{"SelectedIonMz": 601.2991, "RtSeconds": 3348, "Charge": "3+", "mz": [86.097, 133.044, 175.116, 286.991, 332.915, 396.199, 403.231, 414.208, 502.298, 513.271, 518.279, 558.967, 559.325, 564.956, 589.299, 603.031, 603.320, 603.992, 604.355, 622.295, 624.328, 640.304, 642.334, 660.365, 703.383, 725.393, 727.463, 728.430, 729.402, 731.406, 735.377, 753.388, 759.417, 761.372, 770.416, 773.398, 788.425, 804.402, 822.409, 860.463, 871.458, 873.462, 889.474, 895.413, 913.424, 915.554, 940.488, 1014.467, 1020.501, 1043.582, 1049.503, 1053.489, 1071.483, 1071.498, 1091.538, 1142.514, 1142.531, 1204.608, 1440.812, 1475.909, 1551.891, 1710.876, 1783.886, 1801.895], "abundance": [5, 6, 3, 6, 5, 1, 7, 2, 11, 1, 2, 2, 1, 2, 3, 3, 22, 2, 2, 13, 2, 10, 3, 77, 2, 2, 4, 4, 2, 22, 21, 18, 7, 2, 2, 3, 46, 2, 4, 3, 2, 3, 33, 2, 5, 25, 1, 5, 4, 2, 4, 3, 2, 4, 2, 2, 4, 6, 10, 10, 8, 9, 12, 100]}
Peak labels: 86.097 imm L/I, 133.044 imm C(cam), 175.116 y1, 396.199 b3-H2O, 403.231 y3, 414.208 b3, 502.298 y4, 622.295 b5-H2O, 640.304 b5, 660.365 y6, 725.393 a6, 731.406 y7, 735.377 b6-H2O, 753.388 b6, 770.416 y8-H2O, 788.425 y8, 871.458 y9-H2O, 889.474 y9, 895.413 b7-H2O, 913.424 b7, 1014.467 b8, 1049.503 y10, 1053.489 b9-H2O, 1071.483 b9, 1142.531 b10, 1801.895 prec
Plausible peptides:
- EQRPELC[Carbamidomethyl]TGAGTVLDR (high, 99%)
PTMs: carbamidomethylation on C7 | Molecular formula: C73H124N24O27S | Theoretical neutral mass: 1800.8788 Da | Cleavages seen: 10 of 15 | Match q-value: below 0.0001 | Neutral mass: 1800.875 Da

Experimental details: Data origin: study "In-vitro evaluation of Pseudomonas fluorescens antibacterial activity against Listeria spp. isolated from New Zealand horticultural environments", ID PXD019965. Sample: Pseudomonas fluorescens. The sample: material: cells; medium: BHI broth; time: 24 h growth; extract: whole-cell lysate, tryptic digest. Proteolytic enzyme: trypsin. Measured on TripleTOF 6600.